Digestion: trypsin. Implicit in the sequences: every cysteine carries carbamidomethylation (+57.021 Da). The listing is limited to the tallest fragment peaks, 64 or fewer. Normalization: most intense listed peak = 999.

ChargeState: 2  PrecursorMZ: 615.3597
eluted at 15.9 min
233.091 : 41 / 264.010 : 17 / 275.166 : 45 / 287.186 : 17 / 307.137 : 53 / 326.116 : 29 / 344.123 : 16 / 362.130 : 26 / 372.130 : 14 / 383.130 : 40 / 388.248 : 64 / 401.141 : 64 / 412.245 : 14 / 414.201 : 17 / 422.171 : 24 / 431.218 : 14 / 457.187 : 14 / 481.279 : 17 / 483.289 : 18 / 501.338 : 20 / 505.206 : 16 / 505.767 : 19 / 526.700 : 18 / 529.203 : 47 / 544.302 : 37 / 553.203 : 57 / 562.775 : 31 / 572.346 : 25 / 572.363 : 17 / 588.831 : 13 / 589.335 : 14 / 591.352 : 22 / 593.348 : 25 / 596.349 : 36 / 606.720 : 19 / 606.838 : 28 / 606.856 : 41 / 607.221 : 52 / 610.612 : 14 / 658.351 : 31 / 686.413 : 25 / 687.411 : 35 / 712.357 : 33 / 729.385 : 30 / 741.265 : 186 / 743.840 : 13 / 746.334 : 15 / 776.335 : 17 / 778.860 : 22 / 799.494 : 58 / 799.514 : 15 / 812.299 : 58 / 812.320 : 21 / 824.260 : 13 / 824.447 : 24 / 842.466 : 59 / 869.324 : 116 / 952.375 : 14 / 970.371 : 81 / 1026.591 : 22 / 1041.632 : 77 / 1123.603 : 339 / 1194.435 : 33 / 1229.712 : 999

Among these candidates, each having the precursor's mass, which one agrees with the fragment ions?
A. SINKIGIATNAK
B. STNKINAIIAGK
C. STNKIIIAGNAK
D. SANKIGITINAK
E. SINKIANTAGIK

Chosen: B (STNKINAIIAGK).

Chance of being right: 0.99
Fragment matches:
| m/z | ion |
|---|---|
| 275.166 | y3 |
| 388.248 | y4 |
| 501.338 | y5 |
| 572.363 | y6 |
| 686.413 | y7 |
| 799.494 | y8 |
| 1041.632 | y10 |
| 431.218 | b4 |
| 544.302 | b5 |
| 658.351 | b6 |
| 729.385 | b7 |
| 842.466 | b8 |
| 1026.591 | b10 |
| 414.201 | b4-NH3 |
| 712.357 | b7-NH3 |
| 824.447 | b8-H2O |
| 606.856 | prec-NH3²⁺ |
| 1229.712 | prec |
Apparently also in the isolation window: EMTGAGMMDCK, charge 2, m/z 615.73; its peaks: y4 553.203, y6 741.265, y7 812.299, y8 869.324, y9 970.371